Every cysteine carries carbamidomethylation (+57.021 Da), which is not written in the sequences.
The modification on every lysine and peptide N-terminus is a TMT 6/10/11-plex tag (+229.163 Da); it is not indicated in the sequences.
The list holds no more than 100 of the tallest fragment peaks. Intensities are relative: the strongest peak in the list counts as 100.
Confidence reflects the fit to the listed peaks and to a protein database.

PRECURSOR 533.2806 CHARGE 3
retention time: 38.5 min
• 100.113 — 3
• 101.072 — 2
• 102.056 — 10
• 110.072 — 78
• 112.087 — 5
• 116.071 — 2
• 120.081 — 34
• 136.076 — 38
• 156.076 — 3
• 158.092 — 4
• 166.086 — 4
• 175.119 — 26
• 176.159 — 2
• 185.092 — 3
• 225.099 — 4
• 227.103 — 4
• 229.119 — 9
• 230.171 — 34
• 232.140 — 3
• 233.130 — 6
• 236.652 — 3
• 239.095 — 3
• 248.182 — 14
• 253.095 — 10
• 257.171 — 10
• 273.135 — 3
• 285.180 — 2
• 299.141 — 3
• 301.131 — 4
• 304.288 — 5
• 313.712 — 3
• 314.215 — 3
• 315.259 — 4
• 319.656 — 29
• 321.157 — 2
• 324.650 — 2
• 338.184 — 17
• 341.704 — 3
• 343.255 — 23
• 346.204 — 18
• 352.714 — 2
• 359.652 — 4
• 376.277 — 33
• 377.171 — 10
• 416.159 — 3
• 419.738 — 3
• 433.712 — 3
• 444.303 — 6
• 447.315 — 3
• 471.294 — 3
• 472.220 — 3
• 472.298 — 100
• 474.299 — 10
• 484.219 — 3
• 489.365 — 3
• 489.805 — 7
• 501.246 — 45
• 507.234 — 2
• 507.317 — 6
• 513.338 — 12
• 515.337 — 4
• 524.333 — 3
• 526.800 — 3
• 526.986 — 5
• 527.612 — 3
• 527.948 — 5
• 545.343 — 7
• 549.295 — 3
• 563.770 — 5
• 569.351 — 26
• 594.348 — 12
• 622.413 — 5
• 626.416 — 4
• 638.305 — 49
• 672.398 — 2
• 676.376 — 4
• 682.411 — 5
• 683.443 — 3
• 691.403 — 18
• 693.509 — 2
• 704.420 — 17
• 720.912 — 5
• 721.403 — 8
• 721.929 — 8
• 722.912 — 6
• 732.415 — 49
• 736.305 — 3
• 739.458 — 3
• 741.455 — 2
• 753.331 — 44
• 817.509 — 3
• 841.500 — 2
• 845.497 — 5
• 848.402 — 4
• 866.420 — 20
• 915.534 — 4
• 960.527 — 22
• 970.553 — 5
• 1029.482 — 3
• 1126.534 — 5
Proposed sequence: LEPYLDHYYR
P(correct): 99%
Modifications: only the fixed ones
Chemical formula: C73[13C]4H109N16[15N]O20
Theoretical neutral mass: 1596.8139 Da
Mass error: +3.8 ppm
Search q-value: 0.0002
Protein: Anaphase-promoting complex subunit 1 (Anapc1, A6HQ36)
Precursor neutral mass: 1596.820 Da
Order not fixed by the main ion series: none
Ion assignments: E immonium = 102.056, H immonium = 110.072, R-NH3 immonium = 112.087, Y immonium = 136.076, y1-NH3 = 158.092, y1 = 175.119, internal DH-CO = 225.099, internal EP = 227.103, internal LD = 229.119, intact tag = 230.171, internal DH = 253.095, internal HY-CO = 273.135, internal HY = 301.131, a1 = 315.259, y4 2+ = 319.656, y2-NH3 = 321.157, y2 = 338.184, b1 = 343.255, y5 2+ = 377.171, internal DHY = 416.159, y6 2+ = 433.712, a2 = 444.303, b2 = 472.298, y3-NH3 = 484.219, y3 = 501.246, b7 2+ = 549.295, y8 2+ = 563.770, b3 = 569.351, y4 = 638.305, a4 = 704.420, b4 = 732.415, y5-NH3 = 736.305, y5 = 753.331, a5 = 817.509, b5 = 845.497, y6-H2O = 848.402, y6 = 866.420, b6 = 960.527, y7 = 1029.482, y8 = 1126.534

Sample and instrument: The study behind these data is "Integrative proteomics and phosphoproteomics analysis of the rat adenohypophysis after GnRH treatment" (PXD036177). The sample material stems from Rattus norvegicus. Recorded for this sample: material: adenohypophysis; multiplexed conditions: negative control and GnRH (gonadorelin) treated. The protease here was trypsin. Acquired on Q Exactive HF with HCD.